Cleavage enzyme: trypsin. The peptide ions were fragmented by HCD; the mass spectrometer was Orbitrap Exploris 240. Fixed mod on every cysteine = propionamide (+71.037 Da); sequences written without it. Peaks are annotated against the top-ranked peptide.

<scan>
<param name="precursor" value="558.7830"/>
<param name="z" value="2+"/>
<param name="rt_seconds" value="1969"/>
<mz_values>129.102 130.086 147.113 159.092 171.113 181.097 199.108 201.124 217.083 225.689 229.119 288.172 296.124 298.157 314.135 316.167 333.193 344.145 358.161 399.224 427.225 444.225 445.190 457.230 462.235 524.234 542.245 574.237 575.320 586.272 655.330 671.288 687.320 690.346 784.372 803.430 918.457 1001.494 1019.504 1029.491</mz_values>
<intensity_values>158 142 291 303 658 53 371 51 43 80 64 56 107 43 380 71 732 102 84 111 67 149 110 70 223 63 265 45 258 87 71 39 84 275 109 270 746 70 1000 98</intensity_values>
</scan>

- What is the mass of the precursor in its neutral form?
  A neutral mass of 1115.551 Da follows from (m/z − 1.00728) × 2.

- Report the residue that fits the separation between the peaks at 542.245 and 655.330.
  It works out to 113.085, which fits leucine or isoleucine (L/I) (residue mass 113.084).

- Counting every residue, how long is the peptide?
  Peptide length = 9 residues.

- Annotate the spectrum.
  y1 +K at 147.113 | y2 +W at 333.193 | y3 +E at 462.235 | y4 +I at 575.320 | y5 +D at 690.346 | y6 +I at 803.430 | y7 +D at 918.457 | y8 +T at 1019.504 | b2 +PT at 199.108 | b3 +D at 314.135 | b5 +ID at 542.245 | b6 +I at 655.330 | b7 +E at 784.372 | y1-H2O at 129.102 | y1-NH3 at 130.086 | y2-NH3 at 316.167 | y3-H2O at 444.225 | y8-H2O at 1001.494 | b2-H2O at 181.097 | b3-H2O at 296.124 | b5-H2O at 524.234 | a2 at 171.113 | internal DI-CO at 201.124 | internal TD at 217.083 | internal DI at 229.119 | internal DID at 344.145 | internal DIE at 358.161 | internal TDID at 445.190 | internal DIDI at 457.230 | imm W at 159.092

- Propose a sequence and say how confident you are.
  PTDIDIEWK
Chance of being right: 0.99

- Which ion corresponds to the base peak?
  The m/z 1019.504 peak is y8, meaning the last 8 residues (TDIDIEWK), charge 1+.